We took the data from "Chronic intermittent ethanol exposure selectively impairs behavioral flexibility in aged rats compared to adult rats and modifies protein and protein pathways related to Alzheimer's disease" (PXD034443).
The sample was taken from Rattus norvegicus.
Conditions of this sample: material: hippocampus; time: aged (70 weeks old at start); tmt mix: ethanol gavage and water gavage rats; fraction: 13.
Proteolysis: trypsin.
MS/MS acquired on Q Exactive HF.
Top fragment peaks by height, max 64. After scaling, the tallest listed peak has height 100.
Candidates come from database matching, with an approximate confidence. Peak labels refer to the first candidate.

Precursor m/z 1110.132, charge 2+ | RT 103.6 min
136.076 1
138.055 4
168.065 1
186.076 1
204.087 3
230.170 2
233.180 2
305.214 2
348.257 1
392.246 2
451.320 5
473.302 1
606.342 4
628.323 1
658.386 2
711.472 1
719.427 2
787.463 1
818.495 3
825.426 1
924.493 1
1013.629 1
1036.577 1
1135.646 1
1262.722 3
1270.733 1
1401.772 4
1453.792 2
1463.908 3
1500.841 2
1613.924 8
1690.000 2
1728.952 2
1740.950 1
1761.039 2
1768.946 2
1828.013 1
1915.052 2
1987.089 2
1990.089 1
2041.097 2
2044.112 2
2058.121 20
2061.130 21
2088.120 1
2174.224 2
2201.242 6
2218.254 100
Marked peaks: -
Best match: none found